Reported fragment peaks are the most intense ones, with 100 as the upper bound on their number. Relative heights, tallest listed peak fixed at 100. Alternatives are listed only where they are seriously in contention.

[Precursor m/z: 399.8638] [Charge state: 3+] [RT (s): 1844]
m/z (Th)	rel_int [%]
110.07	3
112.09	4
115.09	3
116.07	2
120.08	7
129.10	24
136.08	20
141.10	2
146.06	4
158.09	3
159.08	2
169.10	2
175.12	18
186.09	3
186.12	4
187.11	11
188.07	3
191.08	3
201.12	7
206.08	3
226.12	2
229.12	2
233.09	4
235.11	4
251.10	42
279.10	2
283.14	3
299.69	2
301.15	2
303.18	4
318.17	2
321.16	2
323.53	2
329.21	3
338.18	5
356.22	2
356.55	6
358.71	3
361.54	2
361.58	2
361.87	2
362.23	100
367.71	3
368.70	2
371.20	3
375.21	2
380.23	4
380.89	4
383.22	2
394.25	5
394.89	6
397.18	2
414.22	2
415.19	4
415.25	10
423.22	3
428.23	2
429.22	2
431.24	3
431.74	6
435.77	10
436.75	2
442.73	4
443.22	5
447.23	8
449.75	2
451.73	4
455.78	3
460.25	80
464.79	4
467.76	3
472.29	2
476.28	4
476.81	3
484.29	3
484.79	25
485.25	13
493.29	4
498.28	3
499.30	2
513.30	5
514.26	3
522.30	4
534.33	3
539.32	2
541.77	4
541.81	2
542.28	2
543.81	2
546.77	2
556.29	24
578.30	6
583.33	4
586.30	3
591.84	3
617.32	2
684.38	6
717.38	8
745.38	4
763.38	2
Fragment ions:
m/z 175.12: y1 +R
m/z 303.18: y2 +Q
m/z 431.24: y3 +Q
m/z 578.30: y4 +F
m/z 367.71: y5++ +R
m/z 431.74: y6++ +Q
m/z 460.25: y7++ +G
m/z 279.10: b2 +DY
m/z 158.09: y1-NH3
m/z 717.38: y5-NH3
m/z 423.22: y6-NH3++
m/z 451.73: y7-NH3++
m/z 251.10: a2
m/z 112.09: immonium R-NH3
m/z 120.08: immonium F
m/z 136.08: immonium Y
Top hit: DYGQRFQQR (0.99)
Modified residues: none
Elemental formula: C51H76N18O16
Theoretical neutral mass: 1196.5687 Da
Share of listed intensity explained: 32%
Bond coverage: 7 of 8
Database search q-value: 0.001
From protein: Kin of IRRE-like protein 1 (KIRREL1, Q96J84)
Residues: 744-752
Taxon: Homo sapiens

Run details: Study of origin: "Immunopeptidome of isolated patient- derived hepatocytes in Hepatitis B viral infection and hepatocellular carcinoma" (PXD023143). Sample source (organism): Homo sapiens. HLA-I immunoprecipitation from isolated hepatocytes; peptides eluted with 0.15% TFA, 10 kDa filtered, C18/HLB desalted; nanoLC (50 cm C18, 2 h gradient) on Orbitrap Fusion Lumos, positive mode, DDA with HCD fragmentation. Sample conditions: extract: HLA-I bound peptides (immunoprecipitation). The peptides were measured without protease digestion. MS2 spectra: HCD, acquired on Orbitrap Fusion Lumos.